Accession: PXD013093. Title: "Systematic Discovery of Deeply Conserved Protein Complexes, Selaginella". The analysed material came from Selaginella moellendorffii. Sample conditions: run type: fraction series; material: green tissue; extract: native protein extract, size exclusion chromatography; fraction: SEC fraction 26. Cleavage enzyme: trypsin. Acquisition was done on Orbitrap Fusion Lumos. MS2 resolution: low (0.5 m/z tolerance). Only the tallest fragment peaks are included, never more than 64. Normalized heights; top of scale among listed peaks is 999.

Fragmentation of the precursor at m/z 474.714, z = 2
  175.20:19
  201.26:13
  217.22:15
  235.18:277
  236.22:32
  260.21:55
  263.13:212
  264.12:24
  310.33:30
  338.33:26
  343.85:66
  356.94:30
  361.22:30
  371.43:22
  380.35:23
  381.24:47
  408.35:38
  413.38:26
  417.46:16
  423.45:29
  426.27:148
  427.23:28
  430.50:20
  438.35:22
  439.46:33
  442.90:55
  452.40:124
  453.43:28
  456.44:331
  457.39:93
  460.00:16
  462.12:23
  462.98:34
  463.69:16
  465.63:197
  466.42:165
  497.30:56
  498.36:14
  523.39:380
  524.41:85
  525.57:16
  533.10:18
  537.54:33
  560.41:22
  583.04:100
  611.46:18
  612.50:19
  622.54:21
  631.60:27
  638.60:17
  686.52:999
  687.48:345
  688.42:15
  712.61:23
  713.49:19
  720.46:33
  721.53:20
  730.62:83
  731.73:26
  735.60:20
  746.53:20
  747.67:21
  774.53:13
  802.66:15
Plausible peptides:
1. DFYANYR: 0.99
Modified residues: none
Calculated monoisotopic mass: 947.4137 Da
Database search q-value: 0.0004
Protein match: glycerol-3-phosphate 1-O-acyltransferase (SELMODRAFT_132845, D8T681)
Residues: 25-31
Measured neutral mass: 947.413 Da
Residues the ladder does not order: D1-F2, Y6-R7
Fragment annotation: 338.33 y2; 452.40 y3; 523.39 y4; 686.52 y5; 263.13 b2; 426.27 b3; 497.30 b4; 408.35 b3-18; 235.18 a2; 465.63 prec-18^2+; 427.23 b3 isotope; 453.43 y3 isotope; 498.36 b4 isotope; 524.41 y4 isotope; 687.48 y5 isotope